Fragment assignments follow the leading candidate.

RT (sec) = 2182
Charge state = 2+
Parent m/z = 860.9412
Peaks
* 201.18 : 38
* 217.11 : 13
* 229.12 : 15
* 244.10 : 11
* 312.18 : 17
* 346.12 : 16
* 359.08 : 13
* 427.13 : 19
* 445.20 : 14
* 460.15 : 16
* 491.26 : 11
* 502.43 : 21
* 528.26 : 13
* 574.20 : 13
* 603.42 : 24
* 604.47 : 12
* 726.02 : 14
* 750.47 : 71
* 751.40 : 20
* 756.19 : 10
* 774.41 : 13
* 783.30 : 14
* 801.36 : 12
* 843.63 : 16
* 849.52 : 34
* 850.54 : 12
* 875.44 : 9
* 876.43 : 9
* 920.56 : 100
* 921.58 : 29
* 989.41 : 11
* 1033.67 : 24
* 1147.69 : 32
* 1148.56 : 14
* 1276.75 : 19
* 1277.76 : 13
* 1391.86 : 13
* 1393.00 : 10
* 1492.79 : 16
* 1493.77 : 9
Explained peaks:
* 502.43 = y4
* 603.42 = y5 +T
* 750.47 = y6 +F
* 849.52 = y7 +V
* 920.56 = y8 +A
* 1033.67 = y9 +I
* 1147.69 = y10 +N
* 1276.75 = y11 +E
* 1391.86 = y12 +D
* 1492.79 = y13 +T
* 229.12 = b2 +EV
* 445.20 = b4 +TD
* 574.20 = b5 +E
* 801.36 = b7 +NI
* 312.18 = b3-H2O
* 427.13 = b4-H2O
* 783.30 = b7-H2O
* 201.18 = a2
* 604.47 = y5 iso1
* 751.40 = y6 iso1
* 850.54 = y7 iso1
* 921.58 = y8 iso1
* 1148.56 = y10 iso1
* 1277.76 = y11 iso1
* 1393.00 = y12 iso1
* 1493.77 = y13 iso1
Top hit: EVTDENIAVFTNQLK
Confidence: very strong
Modifications: none | Monoisotopic mass: 1719.8679 Da | Precursor mass error: -0.0 ppm | Share of listed intensity explained: 78% | Backbone bonds with an ion: 10 of 14 | Neutral mass: 1719.868 Da | Residues the ladder does not order: E1-V2, N12-K15

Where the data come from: Sample conditions: organism: enrichment culture (Acetobacterium wieringae and Comamonas sp.); material: cells; medium: H2/bicarbonate minimal medium; treatment: no isoprene; time: 10 days. The proteins were cleaved with trypsin. Spectra from Orbitrap Fusion Lumos, fragmentation method HCD. Fragment masses are of low resolution, good to about 0.5 m/z.